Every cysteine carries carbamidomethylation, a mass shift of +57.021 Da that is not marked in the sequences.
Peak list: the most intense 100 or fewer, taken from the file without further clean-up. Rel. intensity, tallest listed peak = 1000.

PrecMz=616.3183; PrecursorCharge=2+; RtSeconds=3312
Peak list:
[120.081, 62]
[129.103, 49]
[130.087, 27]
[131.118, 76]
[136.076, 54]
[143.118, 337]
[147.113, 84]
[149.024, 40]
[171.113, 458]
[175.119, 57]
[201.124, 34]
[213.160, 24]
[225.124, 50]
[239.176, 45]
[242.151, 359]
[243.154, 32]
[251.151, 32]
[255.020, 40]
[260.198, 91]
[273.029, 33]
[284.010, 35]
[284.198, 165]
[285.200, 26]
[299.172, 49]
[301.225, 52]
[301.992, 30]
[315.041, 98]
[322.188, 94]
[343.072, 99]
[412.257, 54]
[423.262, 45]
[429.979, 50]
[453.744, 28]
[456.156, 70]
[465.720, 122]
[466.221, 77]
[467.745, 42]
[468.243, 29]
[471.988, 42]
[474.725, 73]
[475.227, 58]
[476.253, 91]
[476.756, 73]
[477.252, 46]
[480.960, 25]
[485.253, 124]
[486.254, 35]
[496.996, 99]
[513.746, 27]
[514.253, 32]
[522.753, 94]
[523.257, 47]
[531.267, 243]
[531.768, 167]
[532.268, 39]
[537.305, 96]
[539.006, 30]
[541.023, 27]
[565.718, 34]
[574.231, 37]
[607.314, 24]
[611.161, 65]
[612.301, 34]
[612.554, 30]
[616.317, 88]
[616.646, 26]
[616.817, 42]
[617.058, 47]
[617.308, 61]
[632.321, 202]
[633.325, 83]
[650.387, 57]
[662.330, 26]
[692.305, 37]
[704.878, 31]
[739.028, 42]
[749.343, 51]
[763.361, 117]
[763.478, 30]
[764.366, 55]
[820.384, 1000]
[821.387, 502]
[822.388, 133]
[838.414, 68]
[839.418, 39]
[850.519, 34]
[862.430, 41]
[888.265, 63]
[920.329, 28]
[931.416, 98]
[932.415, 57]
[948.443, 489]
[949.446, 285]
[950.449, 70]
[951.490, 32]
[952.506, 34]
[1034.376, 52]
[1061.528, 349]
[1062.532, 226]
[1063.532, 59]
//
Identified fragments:
| m/z | ion |
|---|---|
| 175.119 | y1 +R |
| 322.188 | y2 +F |
| 485.253 | y3 +Y |
| 632.321 | y4 +F |
| 763.361 | y5 +M |
| 820.384 | y6 +G |
| 948.443 | y7 +Q |
| 474.725 | y7(2+) |
| 1061.528 | y8 +L |
| 531.267 | y8(2+) |
| 171.113 | b2 +AV |
| 284.198 | b3 +L |
| 412.257 | b4 +Q |
| 931.416 | y7-17 |
| 522.753 | y8-17(2+) |
| 143.118 | a2 |
| 607.314 | prec-18(2+) |
| 616.317 | prec(2+) |
| 213.160 | internal-VL |
| 242.151 | internal-LQ |
| 299.172 | internal-LQG |
| 120.081 | immonium F |
| 136.076 | immonium Y |
| 243.154 | internal-LQ M+1 |
| 285.200 | b3 M+1 |
| 475.227 | y7(2+) M+1 |
| 486.254 | y3 M+1 |
| 523.257 | y8-17(2+) M+1 |
| 531.768 | y8(2+) M+1 |
| 532.268 | y8(2+) M+2 |
| 616.817 | prec(2+) M+1 |
| 633.325 | y4 M+1 |
| 764.366 | y5 M+1 |
| 821.387 | y6 M+1 |
| 822.388 | y6 M+2 |
| 932.415 | y7-17 M+1 |
| 949.446 | y7 M+1 |
| 950.449 | y7 M+2 |
| 1062.532 | y8 M+1 |
| 1063.532 | y8 M+2 |
Sequences that fit:
#1 AVLQGMFYFR [99%]
Theoretical neutral mass: 1230.6219 Da
Share of listed intensity explained: 69%
Bonds covered: 8 of 9
Taxon: Homo sapiens
Measured neutral mass: 1230.622 Da

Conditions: The specimen is from Homo sapiens. Ions fragmented via HCD.